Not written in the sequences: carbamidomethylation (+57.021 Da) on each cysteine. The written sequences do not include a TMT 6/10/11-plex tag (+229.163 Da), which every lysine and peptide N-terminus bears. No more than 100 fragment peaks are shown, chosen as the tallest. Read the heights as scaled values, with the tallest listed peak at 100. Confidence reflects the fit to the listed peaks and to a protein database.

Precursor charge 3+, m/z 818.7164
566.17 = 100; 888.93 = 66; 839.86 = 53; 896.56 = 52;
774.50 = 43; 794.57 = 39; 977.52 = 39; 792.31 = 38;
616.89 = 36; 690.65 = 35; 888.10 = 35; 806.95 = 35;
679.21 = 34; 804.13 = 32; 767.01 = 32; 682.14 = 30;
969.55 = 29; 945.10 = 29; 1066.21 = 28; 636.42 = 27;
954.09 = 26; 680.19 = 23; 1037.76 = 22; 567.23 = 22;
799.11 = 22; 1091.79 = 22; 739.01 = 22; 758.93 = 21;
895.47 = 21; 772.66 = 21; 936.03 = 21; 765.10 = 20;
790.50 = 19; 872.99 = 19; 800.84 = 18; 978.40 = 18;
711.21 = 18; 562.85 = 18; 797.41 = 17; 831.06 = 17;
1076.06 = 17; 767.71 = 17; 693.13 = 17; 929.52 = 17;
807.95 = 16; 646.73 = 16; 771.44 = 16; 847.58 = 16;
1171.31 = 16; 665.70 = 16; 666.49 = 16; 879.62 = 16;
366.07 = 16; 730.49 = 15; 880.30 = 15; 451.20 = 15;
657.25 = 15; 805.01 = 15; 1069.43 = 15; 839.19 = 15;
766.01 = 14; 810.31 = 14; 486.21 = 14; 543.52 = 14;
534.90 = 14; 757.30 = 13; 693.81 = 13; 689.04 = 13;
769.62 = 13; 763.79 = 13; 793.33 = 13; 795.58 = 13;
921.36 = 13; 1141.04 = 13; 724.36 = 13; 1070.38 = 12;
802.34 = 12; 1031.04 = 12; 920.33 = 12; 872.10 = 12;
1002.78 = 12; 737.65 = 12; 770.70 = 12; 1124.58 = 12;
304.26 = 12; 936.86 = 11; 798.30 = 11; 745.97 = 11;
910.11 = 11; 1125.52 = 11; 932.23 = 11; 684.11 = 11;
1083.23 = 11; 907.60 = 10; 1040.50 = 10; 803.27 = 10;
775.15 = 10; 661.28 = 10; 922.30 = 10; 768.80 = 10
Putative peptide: SNIS[+79.9663]PNFNFM[+15.9949]GQLLDFER (more likely than not) / S[+79.9663]NISPNFNFM[+15.9949]GQLLDFER (less likely)
The fragments leave the site open.
Ions assigned for the leading candidate:
m/z 304.26: y2
m/z 451.20: y3
m/z 566.17: y4
m/z 679.21: y5
m/z 792.31: y6
m/z 920.33: y7
m/z 977.52: y8
m/z 1124.58: y9
m/z 562.85: y9++
m/z 636.42: y10++
m/z 767.01: y12++
m/z 711.21: b4
m/z 665.70: b9++
m/z 767.71: b11++
m/z 888.10: b13++
m/z 945.10: b14++
m/z 1076.06: b16++
m/z 616.89: b9-H3PO4++
m/z 690.65: b10-H3PO4++
m/z 839.86: b13-H3PO4++
m/z 1069.43: b7 or y17++
m/z 567.23: y4 isotope
m/z 793.33: y6 isotope
m/z 978.40: y8 isotope

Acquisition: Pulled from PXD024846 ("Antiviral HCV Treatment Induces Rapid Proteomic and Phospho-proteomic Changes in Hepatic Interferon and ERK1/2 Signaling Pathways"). This sample is of Homo sapiens origin. Sample conditions: material: liver biopsy; clinical group: chronic hepatitis C virus infection; treatment: before and after direct-acting antiviral therapy mixed in TMT plex. Acquisition instrument: Orbitrap Fusion. Fragment tolerance: 0.5 m/z.